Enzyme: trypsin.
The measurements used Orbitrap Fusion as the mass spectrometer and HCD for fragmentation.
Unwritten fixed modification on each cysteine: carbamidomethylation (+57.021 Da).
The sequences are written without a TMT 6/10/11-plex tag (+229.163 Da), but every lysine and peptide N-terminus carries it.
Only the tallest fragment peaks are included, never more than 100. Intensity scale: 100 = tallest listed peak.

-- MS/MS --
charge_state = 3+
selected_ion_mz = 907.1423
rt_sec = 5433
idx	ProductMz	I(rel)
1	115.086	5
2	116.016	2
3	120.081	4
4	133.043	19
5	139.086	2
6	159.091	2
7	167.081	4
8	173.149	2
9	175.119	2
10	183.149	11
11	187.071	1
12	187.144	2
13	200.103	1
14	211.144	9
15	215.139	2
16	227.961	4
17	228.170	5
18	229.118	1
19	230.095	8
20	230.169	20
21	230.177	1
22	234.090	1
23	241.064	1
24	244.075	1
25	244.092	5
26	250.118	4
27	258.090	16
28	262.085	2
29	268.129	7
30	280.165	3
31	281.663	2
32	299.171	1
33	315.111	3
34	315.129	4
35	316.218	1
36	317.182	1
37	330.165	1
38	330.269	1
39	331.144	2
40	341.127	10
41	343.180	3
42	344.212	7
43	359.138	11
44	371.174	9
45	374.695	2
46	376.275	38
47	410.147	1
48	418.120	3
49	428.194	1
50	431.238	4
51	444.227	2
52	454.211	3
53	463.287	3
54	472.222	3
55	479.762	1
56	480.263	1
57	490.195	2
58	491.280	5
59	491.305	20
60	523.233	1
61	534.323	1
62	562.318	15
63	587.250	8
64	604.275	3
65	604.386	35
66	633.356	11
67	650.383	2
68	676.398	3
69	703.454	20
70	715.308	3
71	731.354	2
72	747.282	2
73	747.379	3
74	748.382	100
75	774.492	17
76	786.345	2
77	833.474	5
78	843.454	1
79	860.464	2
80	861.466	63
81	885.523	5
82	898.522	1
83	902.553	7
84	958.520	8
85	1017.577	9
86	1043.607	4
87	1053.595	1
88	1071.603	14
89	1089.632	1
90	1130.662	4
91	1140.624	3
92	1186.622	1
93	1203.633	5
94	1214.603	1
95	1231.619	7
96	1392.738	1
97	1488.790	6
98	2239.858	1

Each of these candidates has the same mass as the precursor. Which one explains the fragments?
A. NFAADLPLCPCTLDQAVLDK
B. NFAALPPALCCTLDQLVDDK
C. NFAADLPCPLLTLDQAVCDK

NFAADLPLCPCTLDQAVLDK, listed as A. b and y ions matched in the spectrum: 17 for A, 6 for B and 9 for C.

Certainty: 0.99
Explained peaks: 376.275 y1 | 491.305 y2 | 604.386 y3 | 703.454 y4 | 774.492 y5 | 902.553 y6 | 1017.577 y7 | 1130.662 y8 | 1488.790 y11 | 344.212 b1 | 491.280 b2 | 562.318 b3 | 633.356 b4 | 748.382 b5 | 861.466 b6 | 958.520 b7 | 1071.603 b8 | 885.523 y6-NH3 | 731.354 b5-NH3 | 843.454 b6-H2O | 1053.595 b8-H2O | 1214.603 b9-NH3 | 316.218 a1 | 463.287 a2 | 534.323 a3 | 833.474 a6 | 1043.607 a8 | 183.149 internal LP-CO | 187.071 internal AD | 187.144 internal TL-CO | 200.103 internal QA | 211.144 internal LP | 215.139 internal TL | 229.118 internal DL | 230.095 internal CP-CO | 234.090 internal CT-CO | 244.075 internal CT-H2O | 244.092 internal DQ | 258.090 internal CP | 262.085 internal CT | 299.171 internal QAV | 315.129 internal DQA | 330.165 internal TLD | 341.127 internal PCT-H2O | 359.138 internal PCT | 371.174 internal PLC | 418.120 internal CPC | 472.222 internal PCTL | 490.195 internal CTLD | 587.250 internal PCTLD | 715.308 internal PCTLDQ | 120.081 immonium F | 133.043 immonium C(cam) | 230.169 intact tag